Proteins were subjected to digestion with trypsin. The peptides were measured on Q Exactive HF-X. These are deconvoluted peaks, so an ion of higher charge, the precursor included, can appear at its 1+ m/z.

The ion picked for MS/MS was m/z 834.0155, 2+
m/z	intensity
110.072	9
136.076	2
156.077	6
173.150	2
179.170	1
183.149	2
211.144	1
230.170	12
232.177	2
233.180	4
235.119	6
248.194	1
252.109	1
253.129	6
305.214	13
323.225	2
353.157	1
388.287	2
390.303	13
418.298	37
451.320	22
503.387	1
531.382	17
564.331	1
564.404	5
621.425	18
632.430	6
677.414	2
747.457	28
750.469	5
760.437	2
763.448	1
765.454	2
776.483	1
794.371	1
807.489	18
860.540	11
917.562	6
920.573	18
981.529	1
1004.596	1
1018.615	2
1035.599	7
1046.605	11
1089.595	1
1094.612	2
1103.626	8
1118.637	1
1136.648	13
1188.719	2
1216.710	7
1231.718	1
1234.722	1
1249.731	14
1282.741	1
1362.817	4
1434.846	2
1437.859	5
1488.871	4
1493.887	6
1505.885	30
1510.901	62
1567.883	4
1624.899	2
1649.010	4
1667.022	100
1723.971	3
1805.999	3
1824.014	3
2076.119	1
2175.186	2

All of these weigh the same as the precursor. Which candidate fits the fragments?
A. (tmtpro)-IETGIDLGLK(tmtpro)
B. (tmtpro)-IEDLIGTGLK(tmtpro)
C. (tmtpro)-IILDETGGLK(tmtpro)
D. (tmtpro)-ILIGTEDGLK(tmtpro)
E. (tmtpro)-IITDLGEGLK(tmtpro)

The answer is E.

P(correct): 0.99
Matched peaks: 305.214 = cleaved tag, 390.303 = a1, 418.298 = b1, 451.320 = y1, 503.387 = a2, 531.382 = b2, 564.404 = y2, 621.425 = y3, 632.430 = b3, 747.457 = b4, 750.469 = y4, 807.489 = y5, 860.540 = b5, 917.562 = b6, 920.573 = y6, 1018.615 = a7, 1035.599 = y7, 1046.605 = b7, 1103.626 = b8, 1118.637 = y8-H2O, 1136.648 = y8, 1188.719 = a9, 1216.710 = b9, 1231.718 = y9-H2O, 1249.731 = y9, 1667.022 = prec